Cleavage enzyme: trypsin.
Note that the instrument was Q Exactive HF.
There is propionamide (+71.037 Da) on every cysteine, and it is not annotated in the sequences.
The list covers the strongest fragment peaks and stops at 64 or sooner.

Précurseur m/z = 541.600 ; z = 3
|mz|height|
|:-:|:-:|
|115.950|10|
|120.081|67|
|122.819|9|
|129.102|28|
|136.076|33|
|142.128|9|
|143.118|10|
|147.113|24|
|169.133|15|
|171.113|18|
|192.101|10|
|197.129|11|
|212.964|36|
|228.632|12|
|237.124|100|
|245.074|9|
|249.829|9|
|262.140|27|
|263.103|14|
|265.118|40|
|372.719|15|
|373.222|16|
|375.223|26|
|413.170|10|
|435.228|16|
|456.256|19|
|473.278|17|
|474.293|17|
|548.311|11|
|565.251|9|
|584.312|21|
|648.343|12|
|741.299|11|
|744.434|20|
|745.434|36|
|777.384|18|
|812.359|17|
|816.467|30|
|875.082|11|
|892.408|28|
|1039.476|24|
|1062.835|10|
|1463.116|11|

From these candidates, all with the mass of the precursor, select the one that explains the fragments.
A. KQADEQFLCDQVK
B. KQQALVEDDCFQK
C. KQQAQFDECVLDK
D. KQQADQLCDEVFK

KQQAQFDECVLDK (C).

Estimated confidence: 99%
Matched peaks: [(120.08, "b2-H2O^2"), (129.10, "y1-H2O"), (147.11, "y1"), (228.63, "b4^2"), (262.14, "y2"), (375.22, "y3"), (456.26, "b4"), (474.29, "y4"), (584.31, "b5"), (648.34, "y5"), (777.38, "y6"), (892.41, "y7"), (1039.48, "y8")]